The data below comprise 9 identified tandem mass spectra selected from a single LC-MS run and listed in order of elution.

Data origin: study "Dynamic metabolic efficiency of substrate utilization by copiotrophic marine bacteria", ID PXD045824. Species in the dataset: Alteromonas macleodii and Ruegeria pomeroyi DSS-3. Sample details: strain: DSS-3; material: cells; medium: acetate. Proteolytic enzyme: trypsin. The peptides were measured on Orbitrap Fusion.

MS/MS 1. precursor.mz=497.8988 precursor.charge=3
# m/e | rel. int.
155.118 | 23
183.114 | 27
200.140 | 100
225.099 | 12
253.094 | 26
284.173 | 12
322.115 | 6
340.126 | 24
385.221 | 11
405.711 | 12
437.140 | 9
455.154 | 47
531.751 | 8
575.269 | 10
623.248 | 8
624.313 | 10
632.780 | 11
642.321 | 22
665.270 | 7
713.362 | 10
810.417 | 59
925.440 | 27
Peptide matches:
1. NIDSHDPAEQTHK [99%]
Formula: C61H94N20O24
Source protein: Endoribonuclease L-PSP family protein (SPO3680, Q5LM83)
Matched peaks:
* 200.140 = a2+
* 225.099 = internal-SH
* 253.094 = internal-HD
* 284.173 = y2+
* 322.115 = internal-DSH-H2O
* 340.126 = internal-DSH
* 385.221 = y3+
* 405.711 = y7++
* 455.154 = internal-DSHD
* 531.751 = y9++
* 575.269 = y10++
* 624.313 = y5-H2O+
* 632.780 = y11++
* 642.321 = y5+
* 713.362 = y6+
* 810.417 = y7+
* 925.440 = y8+

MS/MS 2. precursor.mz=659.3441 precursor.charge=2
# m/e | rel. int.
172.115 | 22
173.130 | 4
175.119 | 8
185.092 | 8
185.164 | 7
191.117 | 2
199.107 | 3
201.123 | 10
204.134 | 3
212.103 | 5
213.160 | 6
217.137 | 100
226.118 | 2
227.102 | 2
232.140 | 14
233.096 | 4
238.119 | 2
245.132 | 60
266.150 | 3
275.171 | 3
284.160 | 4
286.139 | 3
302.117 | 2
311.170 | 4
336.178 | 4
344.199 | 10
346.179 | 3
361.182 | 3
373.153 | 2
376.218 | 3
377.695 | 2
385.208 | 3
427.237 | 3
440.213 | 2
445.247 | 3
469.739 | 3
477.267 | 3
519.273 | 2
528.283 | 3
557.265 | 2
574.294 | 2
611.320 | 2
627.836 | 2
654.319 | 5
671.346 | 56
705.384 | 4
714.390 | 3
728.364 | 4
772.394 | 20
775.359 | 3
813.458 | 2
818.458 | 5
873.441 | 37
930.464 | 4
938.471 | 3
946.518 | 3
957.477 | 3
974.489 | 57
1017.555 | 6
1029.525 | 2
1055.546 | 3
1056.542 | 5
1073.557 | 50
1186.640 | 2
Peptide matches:
1. MIVTTTPNVEGR [99%]
Formula: C55H96N16O19S
Source protein: UPF0145 protein SPO2021 (SPO2021, Q5LRV2)
Matched peaks:
* 173.130 = internal-VT-CO
* 175.119 = y1+
* 185.164 = internal-IV-CO
* 199.107 = internal-TP
* 201.123 = internal-VT
* 212.103 = internal-PN
* 213.160 = internal-IV
* 217.137 = a2+
* 232.140 = y2+
* 245.132 = b2+
* 286.139 = internal-VEG
* 311.170 = internal-PNV
* 336.178 = y6++
* 344.199 = b3+
* 361.182 = y3+
* 377.695 = y7-H2O++
* 427.237 = b4-H2O+
* 440.213 = internal-PNVE
* 445.247 = b4+
* 528.283 = b5-H2O+
* 557.265 = y5-NH3+
* 574.294 = y5+
* 654.319 = y6-NH3+
* 671.346 = y6+
* 772.394 = y7+
* 873.441 = y8+
* 974.489 = y9+
* 1055.546 = y10-H2O+
* 1073.557 = y10+
* 1186.640 = y11+

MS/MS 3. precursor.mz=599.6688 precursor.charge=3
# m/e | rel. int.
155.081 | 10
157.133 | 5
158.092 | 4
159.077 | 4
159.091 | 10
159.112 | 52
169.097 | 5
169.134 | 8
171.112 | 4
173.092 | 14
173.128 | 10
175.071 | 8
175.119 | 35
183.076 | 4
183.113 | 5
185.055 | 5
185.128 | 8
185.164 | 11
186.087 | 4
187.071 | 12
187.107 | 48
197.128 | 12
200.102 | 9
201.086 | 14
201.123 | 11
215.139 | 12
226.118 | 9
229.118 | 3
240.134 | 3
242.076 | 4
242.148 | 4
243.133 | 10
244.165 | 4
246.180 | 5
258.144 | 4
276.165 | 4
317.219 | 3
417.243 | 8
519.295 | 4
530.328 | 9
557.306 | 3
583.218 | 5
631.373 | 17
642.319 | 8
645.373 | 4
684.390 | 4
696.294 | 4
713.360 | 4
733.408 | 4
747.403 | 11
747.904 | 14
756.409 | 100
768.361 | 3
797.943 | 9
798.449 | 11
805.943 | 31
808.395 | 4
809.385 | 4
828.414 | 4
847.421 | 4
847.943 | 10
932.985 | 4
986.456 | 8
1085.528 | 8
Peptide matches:
1. SVVPVRDENGLTILER [90%]
Formula: C77H133N23O26
Source protein: Acetyl-CoA acyltransferase/thiolase (SPOA0425, Q5LKF6)
Matched peaks:
* 158.092 = y1-NH3+
* 159.112 = a2+
* 169.097 = b2-H2O+
* 169.134 = internal-VP-CO
* 171.112 = internal-GL
* 175.119 = y1+
* 187.107 = b2+
* 197.128 = internal-VP
* 215.139 = internal-LT
* 243.133 = internal-LE
* 417.243 = y3+
* 530.328 = y4+
* 631.373 = y5+
* 747.403 = y13-H2O++
* 747.904 = y13-H2O++ iso1
* 756.409 = y13++
* 805.943 = y14++

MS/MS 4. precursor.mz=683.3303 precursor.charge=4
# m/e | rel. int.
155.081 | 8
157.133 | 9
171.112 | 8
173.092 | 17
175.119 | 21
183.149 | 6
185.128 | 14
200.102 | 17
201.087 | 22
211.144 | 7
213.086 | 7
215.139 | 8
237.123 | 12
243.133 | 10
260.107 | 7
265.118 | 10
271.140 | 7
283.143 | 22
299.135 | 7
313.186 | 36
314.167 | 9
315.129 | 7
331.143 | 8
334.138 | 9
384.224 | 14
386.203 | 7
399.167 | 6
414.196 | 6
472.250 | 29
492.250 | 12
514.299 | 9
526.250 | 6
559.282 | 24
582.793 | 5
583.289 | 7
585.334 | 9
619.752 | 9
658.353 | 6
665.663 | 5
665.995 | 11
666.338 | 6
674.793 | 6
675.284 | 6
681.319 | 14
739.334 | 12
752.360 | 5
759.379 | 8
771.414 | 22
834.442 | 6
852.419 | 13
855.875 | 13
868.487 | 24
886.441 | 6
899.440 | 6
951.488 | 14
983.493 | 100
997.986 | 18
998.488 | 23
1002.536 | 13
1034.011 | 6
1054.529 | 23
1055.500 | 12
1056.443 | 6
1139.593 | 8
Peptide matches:
1. AEISTYAPTYEIHDHPAFTNSPLR [90%]
Formula: C123H180N32O39
Source protein: Adenylate/guanylate cyclase (SPO3455, Q5LMV7)
Matched peaks:
* 173.092 = a2+
* 175.119 = y1+
* 201.087 = b2+
* 314.167 = b3+
* 665.663 = y17+++
* 665.995 = y17+++ iso1
* 834.442 = y7+
* 997.986 = y17++
* 998.488 = y17++ iso1
* 1002.536 = y9+
* 1139.593 = y10+
Likely co-fragmented peptide: AGADVVLNSFTDR, charge 2, m/z 682.85; its peaks: b3+ 200.102, b4+ 315.129, b5+ 414.196, y6+ 739.334, y7+ 852.419, y8+ 951.488

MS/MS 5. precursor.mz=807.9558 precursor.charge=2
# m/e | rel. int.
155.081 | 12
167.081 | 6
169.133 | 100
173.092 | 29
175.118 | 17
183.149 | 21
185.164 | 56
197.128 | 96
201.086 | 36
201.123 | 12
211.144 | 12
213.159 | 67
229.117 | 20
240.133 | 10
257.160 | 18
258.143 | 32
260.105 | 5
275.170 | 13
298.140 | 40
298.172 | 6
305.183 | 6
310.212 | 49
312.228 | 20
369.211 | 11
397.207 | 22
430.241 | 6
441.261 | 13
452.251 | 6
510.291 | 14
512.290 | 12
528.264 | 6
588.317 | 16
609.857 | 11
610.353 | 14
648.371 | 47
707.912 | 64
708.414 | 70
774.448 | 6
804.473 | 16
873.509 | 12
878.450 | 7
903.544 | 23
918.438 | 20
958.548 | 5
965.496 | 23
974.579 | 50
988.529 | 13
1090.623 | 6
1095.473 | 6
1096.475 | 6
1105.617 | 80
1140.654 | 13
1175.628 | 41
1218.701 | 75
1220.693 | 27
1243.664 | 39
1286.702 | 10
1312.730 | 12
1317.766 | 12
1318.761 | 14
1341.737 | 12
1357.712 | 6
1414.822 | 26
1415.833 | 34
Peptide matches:
1. AEPVLMAVRPYIQK [99%]
Formula: C74H123N19O19S
Source protein: Putrescine-binding periplasmic protein (potF, Q5LMU3)
Matched peaks:
* 173.092 = a2+
* 201.086 = b2+
* 257.160 = y2-H2O+
* 258.143 = y2-NH3+
* 275.170 = y2+
* 298.140 = b3+
* 310.212 = internal-PVL
* 369.211 = a4+
* 397.207 = b4+
* 510.291 = b5+
* 512.290 = internal-PVLMA
* 609.857 = y10++
* 610.353 = y10++ iso1
* 648.371 = y5+
* 707.912 = y12++
* 708.414 = y12++ iso1
* 804.473 = y6+
* 903.544 = y7+
* 974.579 = y8+
* 1105.617 = y9+
* 1218.701 = y10+
* 1317.766 = y11+
* 1318.761 = y11+ iso1
* 1414.822 = y12+
* 1415.833 = y12+ iso1

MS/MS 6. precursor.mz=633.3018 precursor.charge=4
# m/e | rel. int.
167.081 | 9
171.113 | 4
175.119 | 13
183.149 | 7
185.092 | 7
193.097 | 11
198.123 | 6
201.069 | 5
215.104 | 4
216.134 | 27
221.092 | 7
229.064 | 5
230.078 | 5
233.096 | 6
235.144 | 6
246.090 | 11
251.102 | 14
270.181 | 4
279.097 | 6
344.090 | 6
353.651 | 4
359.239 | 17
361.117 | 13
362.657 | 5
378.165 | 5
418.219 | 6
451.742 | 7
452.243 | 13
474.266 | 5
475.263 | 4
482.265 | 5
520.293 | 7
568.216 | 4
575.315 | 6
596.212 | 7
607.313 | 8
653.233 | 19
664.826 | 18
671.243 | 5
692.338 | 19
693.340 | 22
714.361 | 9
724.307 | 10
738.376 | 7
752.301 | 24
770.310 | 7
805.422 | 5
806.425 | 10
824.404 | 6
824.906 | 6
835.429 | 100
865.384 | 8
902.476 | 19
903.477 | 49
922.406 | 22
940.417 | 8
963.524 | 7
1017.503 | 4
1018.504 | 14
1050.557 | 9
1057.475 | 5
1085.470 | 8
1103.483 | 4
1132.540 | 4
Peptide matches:
1. EMTDHGVLGYVDYSKPYTDAIR [99%]
Formula: C112H168N28O37S
Source protein: cysteine-S-conjugate beta-lyase (SPO3220, Q5LNI4)
Matched peaks:
* 171.113 = internal-LG
* 175.119 = y1+
* 193.097 = internal-GY-CO
* 198.123 = internal-SK-H2O
* 215.104 = internal-VD
* 216.134 = internal-SK
* 221.092 = internal-GY
* 233.096 = a2+
* 251.102 = internal-YS
* 270.181 = internal-GVL
* 279.097 = internal-DY
* 359.239 = y3+
* 378.165 = internal-YVD
* 418.219 = y7++
* 474.266 = y4+
* 482.265 = y8++
* 575.315 = y5+
* 596.212 = b5-H2O+
* 607.313 = y10++
* 653.233 = b6-H2O+
* 664.826 = y11++
* 671.243 = b6+
* 714.361 = y12++
* 738.376 = y6+
* 752.301 = b7-H2O+
* 770.310 = b7+
* 824.404 = y14++
* 824.906 = y14++ iso1
* 835.429 = y7+
* 865.384 = b8-H2O+
* 922.406 = b9-H2O+
* 940.417 = b9+
* 963.524 = y8+
* 1018.504 = y18-H2O++
* 1050.557 = y9+
* 1085.470 = b10-H2O+
* 1103.483 = b10+
Likely co-fragmented peptide: MNDPIGDMLTR, charge 2, m/z 631.80; its peaks: b2+ 246.090, b3+ 361.117, y4+ 520.293, y6+ 692.338, y7+ 805.422, y8+ 902.476, y9+ 1017.503

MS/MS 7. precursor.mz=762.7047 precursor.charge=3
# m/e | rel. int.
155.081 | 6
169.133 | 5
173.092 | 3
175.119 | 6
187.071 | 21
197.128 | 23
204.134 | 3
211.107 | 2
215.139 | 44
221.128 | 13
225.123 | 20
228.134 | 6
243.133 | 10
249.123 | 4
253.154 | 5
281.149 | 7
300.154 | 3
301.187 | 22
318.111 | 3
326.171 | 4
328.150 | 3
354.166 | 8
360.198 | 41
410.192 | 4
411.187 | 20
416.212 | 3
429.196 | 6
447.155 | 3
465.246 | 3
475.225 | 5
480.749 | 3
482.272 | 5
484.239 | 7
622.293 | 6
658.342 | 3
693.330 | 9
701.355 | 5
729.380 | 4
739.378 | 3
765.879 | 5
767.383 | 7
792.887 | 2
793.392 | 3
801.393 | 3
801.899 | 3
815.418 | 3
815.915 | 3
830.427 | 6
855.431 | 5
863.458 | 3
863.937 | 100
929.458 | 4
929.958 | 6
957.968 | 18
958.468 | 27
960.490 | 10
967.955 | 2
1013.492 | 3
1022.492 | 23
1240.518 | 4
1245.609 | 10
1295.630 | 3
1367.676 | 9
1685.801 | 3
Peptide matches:
1. EIEGMPVERPGMPGIAFDAGGR [99%]
Formula: C98H156N28O31S2
Source protein: DUF306 domain-containing protein (SPO2951, Q5LP97)
Matched peaks:
* 155.081 = internal-PG
* 169.133 = internal-PV-CO
* 175.119 = y1+
* 187.071 = internal-EG
* 197.128 = internal-PV
* 215.139 = a2+
* 225.123 = b2-H2O+
* 243.133 = b2+
* 300.154 = internal-IEG
* 318.111 = internal-EGM
* 326.171 = internal-PVE
* 354.166 = b3-H2O+
* 360.198 = y4+
* 411.187 = b4-H2O+
* 429.196 = b4+
* 475.225 = y5+
* 480.749 = y10++
* 482.272 = internal-PVER
* 622.293 = y6+
* 693.330 = y7+
* 701.355 = y14++
* 765.879 = y15++
* 815.418 = y16++
* 815.915 = y16++ iso1
* 855.431 = y17-NH3++
* 863.937 = y17++
* 929.458 = y18++
* 929.958 = y18++ iso1
* 957.968 = y19++
* 958.468 = y19++ iso1
* 960.490 = y10+
* 1013.492 = y20-H2O++
* 1022.492 = y20++
* 1245.609 = y13+

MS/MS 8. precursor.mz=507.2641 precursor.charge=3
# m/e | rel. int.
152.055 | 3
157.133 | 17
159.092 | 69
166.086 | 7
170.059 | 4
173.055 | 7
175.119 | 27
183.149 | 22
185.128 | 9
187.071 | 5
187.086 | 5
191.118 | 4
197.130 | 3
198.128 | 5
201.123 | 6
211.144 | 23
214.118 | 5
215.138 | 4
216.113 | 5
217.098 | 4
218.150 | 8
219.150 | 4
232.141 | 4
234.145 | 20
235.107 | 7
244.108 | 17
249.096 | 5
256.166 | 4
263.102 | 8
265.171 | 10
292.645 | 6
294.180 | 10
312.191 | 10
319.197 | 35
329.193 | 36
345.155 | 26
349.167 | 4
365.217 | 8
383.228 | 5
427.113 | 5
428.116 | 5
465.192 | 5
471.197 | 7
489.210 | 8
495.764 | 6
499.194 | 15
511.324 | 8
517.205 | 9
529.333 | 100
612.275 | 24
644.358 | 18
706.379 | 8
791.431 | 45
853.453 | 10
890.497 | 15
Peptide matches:
1. GDTGWIVFDPLTAK [99%]
Formula: C71H106N16O21
Source protein: Metallo-beta-lactamase family protein (SPO3036, Q5LP16)
Matched peaks:
* 159.092 = W immonium
* 173.055 = b2+
* 183.149 = internal-PL-CO
* 197.130 = internal-LT-H2O
* 201.123 = y2-NH3+
* 211.144 = internal-PL
* 215.138 = internal-LT
* 216.113 = internal-GW-CO
* 218.150 = y2+
* 235.107 = internal-FD-CO
* 244.108 = internal-GW
* 256.166 = y5-H2O++
* 263.102 = internal-FD
* 265.171 = y5++
* 294.180 = internal-PLT-H2O
* 312.191 = internal-PLT
* 319.197 = y3+
* 345.155 = internal-TGW
* 383.228 = internal-PLTA
* 489.210 = a5+
* 499.194 = b5-H2O+
* 511.324 = y5-H2O+
* 517.205 = b5+
* 529.333 = y5+
* 612.275 = b6-H2O+
* 644.358 = y6+
* 791.431 = y7+
* 890.497 = y8+

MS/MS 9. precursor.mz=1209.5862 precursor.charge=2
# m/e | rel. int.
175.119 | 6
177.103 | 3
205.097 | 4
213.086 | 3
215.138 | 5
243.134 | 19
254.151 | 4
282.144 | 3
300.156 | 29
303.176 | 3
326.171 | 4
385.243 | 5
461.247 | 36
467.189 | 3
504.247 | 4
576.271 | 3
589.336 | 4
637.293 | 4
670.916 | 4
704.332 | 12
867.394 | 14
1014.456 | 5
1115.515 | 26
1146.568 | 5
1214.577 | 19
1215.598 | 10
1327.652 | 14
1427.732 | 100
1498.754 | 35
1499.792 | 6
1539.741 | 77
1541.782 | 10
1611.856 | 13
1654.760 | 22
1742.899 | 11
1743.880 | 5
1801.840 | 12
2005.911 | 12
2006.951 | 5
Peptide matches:
1. IEGIGFFDPDIVTFYGADGTGAR [99%]
Formula: C111H160N26O35
Source protein: Uncharacterized protein (SPO0300, Q5LX80)
Matched peaks:
* 175.119 = y1+
* 177.103 = internal-GF-CO
* 205.097 = internal-GF
* 213.086 = internal-DP
* 215.138 = a2+
* 243.134 = b2+
* 282.144 = b3-H2O+
* 300.156 = b3+
* 303.176 = y3+
* 326.171 = internal-PDI
* 461.247 = y5+
* 467.189 = internal-GFFD
* 576.271 = y6+
* 704.332 = y8+
* 867.394 = y9+
* 1014.456 = y10+
* 1115.515 = y11+
* 1214.577 = y12+
* 1327.652 = y13+
* 1539.741 = y15+
* 1654.760 = y16+
* 1801.840 = y17+
* 2005.911 = y19+